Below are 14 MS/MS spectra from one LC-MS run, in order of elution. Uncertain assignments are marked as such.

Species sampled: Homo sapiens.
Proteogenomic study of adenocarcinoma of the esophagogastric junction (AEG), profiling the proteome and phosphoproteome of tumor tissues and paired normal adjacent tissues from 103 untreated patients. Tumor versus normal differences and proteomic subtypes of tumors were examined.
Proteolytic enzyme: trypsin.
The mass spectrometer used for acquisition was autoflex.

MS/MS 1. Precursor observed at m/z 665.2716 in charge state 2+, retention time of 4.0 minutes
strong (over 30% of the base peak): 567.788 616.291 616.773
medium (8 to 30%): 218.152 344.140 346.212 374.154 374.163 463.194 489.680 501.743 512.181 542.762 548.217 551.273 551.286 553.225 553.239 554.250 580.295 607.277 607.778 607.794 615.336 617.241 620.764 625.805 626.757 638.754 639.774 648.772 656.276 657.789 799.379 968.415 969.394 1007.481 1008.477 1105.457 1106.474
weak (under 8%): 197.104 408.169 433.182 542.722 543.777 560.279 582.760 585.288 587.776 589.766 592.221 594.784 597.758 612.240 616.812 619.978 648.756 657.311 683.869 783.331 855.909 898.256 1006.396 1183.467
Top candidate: no peptide assigned
Observed mass: 1328.529 Da

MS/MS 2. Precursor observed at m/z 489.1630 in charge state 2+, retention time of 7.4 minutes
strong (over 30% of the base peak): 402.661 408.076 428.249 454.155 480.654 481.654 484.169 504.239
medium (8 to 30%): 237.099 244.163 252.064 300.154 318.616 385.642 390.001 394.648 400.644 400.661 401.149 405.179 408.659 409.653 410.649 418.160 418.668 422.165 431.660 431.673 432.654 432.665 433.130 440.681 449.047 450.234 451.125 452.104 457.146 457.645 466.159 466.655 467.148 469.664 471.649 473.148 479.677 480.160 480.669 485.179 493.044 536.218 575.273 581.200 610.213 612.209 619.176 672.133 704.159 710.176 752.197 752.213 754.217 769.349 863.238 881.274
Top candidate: no peptide assigned
Observed mass: 976.311 Da

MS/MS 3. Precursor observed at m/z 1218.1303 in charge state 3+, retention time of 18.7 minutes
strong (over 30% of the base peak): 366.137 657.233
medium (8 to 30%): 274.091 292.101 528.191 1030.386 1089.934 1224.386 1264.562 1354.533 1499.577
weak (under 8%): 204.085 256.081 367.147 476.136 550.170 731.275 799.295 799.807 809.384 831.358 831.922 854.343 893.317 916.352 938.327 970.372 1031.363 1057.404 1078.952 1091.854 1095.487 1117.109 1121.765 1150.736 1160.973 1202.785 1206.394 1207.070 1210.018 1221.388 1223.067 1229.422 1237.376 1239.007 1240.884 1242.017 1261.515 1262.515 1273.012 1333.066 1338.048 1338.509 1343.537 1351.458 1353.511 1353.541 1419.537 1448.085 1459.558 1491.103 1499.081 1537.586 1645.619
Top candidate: none found
Observed mass: 3651.369 Da

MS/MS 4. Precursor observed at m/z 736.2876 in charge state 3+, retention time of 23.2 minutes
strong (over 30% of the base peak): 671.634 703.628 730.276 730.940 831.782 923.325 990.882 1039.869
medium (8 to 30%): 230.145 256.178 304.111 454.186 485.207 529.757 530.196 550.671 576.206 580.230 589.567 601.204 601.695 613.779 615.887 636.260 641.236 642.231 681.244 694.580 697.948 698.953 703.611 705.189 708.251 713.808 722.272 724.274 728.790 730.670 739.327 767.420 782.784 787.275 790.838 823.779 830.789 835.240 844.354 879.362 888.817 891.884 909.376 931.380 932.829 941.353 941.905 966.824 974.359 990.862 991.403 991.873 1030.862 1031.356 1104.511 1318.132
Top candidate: none found
Observed mass: 2205.841 Da

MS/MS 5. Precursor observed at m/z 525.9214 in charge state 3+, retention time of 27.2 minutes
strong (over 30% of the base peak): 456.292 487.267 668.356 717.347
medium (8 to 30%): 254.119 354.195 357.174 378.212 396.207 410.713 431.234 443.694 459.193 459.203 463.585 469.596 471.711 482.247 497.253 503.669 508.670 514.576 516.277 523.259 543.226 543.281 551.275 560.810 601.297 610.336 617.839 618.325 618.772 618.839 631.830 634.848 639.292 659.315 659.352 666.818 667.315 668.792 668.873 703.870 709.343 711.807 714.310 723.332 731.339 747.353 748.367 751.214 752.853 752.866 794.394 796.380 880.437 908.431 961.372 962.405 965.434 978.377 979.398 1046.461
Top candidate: none found
Observed mass: 1574.742 Da

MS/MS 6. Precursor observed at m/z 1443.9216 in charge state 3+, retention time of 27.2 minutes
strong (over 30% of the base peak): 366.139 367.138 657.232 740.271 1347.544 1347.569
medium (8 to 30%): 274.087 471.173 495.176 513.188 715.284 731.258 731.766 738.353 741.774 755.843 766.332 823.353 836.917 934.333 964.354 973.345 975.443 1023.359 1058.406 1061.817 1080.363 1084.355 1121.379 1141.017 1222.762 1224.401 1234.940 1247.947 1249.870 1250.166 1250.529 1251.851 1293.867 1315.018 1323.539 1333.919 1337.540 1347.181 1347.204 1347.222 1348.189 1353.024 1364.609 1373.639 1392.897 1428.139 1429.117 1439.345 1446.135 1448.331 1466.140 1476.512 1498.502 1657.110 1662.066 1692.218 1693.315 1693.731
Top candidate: no peptide assigned
Observed mass: 4328.743 Da

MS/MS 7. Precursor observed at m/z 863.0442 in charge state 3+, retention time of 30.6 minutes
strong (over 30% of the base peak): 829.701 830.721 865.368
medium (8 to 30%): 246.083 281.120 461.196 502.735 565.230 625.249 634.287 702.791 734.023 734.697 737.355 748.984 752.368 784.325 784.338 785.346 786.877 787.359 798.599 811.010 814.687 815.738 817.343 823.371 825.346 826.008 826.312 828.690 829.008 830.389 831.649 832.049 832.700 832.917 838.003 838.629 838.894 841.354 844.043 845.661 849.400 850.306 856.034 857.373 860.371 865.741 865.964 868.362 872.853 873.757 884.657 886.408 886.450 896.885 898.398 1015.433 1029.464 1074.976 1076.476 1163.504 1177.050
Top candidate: VGEVC(cam)HITC(cam)KPEYAYGSAGS(ph)PPK
Estimated confidence: 30%
Other possibilities: VGEVC(cam)HITC(cam)KPEYAYGS(ph)AGSPPK, probability 10%; VGEVC(cam)HITC(cam)KPEYAY(ph)GSAGSPPK, probability 10%
Localization is not certain.
Observed mass: 2586.111 Da
Explained peaks, assuming the first:
565.230,y5
787.359,b13^2
830.389,precursor-H3PO4^3
857.373,precursor-NH3^3
896.885,y16^2
1074.976,b20-H3PO4^2
1163.504,b21-H2O^2

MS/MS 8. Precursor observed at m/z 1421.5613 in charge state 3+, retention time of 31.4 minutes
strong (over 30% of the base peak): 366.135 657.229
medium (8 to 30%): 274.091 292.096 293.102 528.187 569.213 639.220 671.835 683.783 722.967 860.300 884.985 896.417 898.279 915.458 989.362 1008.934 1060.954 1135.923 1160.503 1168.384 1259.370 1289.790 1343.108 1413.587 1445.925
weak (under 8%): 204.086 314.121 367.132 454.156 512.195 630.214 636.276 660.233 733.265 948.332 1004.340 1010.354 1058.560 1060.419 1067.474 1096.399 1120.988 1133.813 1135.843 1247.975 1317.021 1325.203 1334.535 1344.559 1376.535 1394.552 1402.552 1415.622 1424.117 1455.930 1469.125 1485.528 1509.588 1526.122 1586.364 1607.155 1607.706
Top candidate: not identified
Observed mass: 4261.662 Da

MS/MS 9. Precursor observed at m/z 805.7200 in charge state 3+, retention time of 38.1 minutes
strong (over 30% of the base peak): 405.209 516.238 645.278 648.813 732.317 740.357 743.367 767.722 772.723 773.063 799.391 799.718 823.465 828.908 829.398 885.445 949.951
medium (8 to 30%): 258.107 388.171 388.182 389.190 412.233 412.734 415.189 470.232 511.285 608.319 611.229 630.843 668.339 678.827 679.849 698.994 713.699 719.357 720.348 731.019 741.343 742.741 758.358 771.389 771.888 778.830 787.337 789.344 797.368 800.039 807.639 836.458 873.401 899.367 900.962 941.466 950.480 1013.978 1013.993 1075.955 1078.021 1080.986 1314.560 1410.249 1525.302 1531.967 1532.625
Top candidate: unknown
Observed mass: 2414.138 Da

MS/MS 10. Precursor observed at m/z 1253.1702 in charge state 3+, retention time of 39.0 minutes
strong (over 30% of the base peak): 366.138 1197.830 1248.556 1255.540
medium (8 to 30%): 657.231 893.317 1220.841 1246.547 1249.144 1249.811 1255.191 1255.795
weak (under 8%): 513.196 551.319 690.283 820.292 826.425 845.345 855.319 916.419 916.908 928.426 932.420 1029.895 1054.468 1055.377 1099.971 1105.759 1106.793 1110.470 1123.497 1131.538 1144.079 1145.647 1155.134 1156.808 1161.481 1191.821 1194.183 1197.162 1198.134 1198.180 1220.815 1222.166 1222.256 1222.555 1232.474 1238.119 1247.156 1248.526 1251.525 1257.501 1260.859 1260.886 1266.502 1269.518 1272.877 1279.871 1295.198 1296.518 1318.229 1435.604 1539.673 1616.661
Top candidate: not identified
Observed mass: 3756.489 Da

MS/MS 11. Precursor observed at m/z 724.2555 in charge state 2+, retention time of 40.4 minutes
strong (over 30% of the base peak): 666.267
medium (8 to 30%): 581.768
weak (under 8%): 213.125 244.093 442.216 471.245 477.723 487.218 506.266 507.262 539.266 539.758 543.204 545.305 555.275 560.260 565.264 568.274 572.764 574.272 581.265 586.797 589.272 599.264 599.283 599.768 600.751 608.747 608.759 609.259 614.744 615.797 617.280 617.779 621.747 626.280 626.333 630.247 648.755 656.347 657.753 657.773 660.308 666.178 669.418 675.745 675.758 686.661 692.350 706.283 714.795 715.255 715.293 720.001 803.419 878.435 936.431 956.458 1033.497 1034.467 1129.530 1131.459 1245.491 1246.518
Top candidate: unassigned
Observed mass: 1446.496 Da

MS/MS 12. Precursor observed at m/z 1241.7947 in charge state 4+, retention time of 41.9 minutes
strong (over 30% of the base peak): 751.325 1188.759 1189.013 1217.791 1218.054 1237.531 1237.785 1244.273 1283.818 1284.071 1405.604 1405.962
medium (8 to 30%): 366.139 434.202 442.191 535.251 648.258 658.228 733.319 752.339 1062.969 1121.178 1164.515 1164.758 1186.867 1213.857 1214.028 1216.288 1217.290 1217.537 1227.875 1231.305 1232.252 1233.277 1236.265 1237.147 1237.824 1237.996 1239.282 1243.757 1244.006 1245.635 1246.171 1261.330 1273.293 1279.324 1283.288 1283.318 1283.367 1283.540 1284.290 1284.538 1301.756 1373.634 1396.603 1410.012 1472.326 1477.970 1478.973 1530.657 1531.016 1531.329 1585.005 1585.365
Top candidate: not identified
Observed mass: 4963.150 Da

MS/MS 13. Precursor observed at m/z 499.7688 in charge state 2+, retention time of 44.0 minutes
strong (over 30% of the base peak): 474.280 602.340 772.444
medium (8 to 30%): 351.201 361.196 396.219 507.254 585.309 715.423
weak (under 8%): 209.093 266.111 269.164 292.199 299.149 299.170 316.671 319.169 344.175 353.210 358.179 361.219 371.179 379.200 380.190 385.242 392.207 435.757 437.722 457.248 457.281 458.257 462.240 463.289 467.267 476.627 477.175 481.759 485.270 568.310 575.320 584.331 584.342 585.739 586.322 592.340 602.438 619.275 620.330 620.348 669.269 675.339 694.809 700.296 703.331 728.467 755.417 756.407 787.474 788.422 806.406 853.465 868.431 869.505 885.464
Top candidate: EPGLQIWR
Estimated confidence: 99%
Mass error: -11.5 ppm | Observed mass: 997.523 Da
Explained peaks:
209.093,b2-H2O
266.111,b3-H2O
299.170,int. GLQ
361.196,y2
379.200,b4-H2O
474.280,y3
507.254,b5-H2O
584.331,y4-H2O
585.309,y4-NH3
602.340,y4
715.423,y5
755.417,y6-NH3
772.444,y6

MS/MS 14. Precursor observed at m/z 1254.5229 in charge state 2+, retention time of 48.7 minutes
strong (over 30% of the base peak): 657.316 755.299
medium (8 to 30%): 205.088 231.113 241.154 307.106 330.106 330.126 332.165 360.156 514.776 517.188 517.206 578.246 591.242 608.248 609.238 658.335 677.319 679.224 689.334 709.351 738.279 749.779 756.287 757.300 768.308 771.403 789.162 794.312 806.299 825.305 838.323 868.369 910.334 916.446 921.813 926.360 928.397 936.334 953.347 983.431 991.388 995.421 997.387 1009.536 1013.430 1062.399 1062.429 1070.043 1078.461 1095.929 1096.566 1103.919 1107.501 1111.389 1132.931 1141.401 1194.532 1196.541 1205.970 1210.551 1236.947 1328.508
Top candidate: none found
Observed mass: 2507.031 Da